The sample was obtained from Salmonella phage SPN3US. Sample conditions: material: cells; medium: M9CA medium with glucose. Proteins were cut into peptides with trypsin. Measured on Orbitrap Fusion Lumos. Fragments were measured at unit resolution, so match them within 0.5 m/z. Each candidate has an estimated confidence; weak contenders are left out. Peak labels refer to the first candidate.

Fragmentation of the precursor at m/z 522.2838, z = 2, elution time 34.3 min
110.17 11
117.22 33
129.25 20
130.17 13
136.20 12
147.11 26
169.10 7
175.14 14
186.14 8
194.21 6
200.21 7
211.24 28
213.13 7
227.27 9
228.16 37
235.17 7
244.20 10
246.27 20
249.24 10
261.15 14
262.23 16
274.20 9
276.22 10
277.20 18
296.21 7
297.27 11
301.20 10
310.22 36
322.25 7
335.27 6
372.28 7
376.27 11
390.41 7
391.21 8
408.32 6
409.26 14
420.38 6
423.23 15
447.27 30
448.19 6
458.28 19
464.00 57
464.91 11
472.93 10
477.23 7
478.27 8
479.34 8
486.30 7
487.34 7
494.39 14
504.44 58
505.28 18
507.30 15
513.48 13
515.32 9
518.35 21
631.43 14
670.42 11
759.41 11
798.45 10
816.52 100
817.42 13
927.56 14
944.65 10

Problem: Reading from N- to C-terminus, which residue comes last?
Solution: Lysine, written K.

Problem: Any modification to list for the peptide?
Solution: No modifications to list.

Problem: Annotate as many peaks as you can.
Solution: {"147.11": "y(1) +K", "310.22": "y(2) +Y", "447.27": "y(3) +H", "518.35": "y(4) +A", "631.43": "y(5) +L", "759.41": "y(6) +Q", "816.52": "y(7) +G", "944.65": "y(8) +Q", "472.93": "y(8)++", "228.16": "b(2) +VQ", "211.24": "b(2)-NH3", "200.21": "a(2)", "513.48": "prec-H2O++", "110.17": "imm H", "136.20": "imm Y", "448.19": "y(3) isotope", "817.42": "y(7) isotope"}

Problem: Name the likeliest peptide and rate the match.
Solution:
1. VQGQLAHYK: near certain, 99%

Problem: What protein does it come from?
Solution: Uncharacterized protein (SPN3US_0263, G5DF06), residues 200 to 208.